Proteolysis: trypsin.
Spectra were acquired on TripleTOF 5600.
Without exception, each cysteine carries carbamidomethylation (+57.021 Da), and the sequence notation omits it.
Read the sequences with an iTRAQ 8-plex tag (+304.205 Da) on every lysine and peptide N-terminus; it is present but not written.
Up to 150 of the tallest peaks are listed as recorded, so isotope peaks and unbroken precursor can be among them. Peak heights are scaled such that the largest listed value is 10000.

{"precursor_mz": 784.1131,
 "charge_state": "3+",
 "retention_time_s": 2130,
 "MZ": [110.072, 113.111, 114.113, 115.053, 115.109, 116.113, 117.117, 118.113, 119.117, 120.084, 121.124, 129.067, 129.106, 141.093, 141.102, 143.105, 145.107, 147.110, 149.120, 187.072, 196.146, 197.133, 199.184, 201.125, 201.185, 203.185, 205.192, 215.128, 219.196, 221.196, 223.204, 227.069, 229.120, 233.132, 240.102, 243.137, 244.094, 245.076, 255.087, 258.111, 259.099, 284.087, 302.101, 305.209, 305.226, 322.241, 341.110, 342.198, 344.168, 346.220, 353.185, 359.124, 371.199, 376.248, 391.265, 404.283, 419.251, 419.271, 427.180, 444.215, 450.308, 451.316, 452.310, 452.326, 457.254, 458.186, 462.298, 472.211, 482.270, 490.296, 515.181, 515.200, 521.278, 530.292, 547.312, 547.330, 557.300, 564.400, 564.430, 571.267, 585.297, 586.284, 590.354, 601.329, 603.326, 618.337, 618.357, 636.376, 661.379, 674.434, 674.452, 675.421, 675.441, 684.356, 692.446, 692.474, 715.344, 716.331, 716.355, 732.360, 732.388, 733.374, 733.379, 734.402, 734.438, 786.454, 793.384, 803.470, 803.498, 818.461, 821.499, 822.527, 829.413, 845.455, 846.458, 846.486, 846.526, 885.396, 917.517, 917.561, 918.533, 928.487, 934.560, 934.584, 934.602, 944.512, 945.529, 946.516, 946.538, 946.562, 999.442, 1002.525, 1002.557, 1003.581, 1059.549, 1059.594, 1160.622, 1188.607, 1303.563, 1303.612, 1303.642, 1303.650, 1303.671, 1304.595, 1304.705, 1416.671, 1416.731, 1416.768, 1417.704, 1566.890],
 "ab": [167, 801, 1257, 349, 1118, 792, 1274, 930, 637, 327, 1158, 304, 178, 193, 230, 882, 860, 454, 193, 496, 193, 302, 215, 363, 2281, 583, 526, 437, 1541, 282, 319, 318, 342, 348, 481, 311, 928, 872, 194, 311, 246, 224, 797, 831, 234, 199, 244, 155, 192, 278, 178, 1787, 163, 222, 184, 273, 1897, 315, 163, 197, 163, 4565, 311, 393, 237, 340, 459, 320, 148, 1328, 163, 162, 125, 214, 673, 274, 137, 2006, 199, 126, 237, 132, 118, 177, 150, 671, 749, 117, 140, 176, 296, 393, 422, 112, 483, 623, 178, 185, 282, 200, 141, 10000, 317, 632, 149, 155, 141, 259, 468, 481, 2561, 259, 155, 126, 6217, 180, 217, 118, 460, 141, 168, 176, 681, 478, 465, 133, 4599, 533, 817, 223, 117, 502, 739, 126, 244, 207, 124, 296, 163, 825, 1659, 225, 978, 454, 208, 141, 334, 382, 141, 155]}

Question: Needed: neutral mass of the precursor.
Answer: In daltons, 2349.317, from (m/z − 1.00728) × 3.

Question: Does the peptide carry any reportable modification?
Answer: No, there is none to report.

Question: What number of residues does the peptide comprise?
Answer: The peptide is 17 residues long.

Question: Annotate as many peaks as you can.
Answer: 451.316 [y1] | 564.400 [y2] | 692.474 [y3] | 821.499 [y4] | 934.584 [y5] | 419.251 [b1] | 490.296 [b2] | 547.312 [b3] | 618.357 [b4] | 733.379 [b5] | 846.458 [b6] | 945.529 [b7] | 1002.557 [b8] | 1059.594 [b9] | 1188.607 [b10] | 1303.642 [b11] | 1416.731 [b12] | 674.452 [y3-H2O] | 675.441 [y3-NH3] | 803.498 [y4-H2O] | 917.561 [y5-NH3] | 530.292 [b3-NH3] | 601.329 [b4-NH3] | 716.355 [b5-NH3] | 928.487 [b7-NH3] | 391.265 [a1] | 462.298 [a2] | 590.354 [a4] | 818.461 [a6] | 1160.622 [a10] | 187.072 [internal-AD] | 201.125 [internal-DL-CO] | 229.120 [internal-DL] | 244.094 [internal-GAD] | 245.076 [internal-ED] | 305.209 [tag ion] | 113.111 [reporter ion] | 114.113 [reporter ion] | 115.109 [reporter ion] | 116.113 [reporter ion] | 117.117 [reporter ion] | 118.113 [reporter ion] | 119.117 [reporter ion] | 946.538 [b7 iso1]

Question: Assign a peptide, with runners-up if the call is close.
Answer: NAGADLVGGEDLIEQIK
ID confidence: 0.99
Lower-ranked matches: none found

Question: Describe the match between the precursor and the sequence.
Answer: The error is +7.4 ppm relative to the theoretical m/z of 784.1073.

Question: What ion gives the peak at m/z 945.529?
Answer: Ion: b7. m/z: 945.529. Corresponds to the first 7 residues (NAGADLV), charge 1+.

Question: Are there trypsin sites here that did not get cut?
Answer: Missed cleavages: none.

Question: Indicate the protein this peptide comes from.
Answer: Large ribosomal subunit protein uL1c (Ahy_B03g067465, A0A445A701), residues 209 to 225.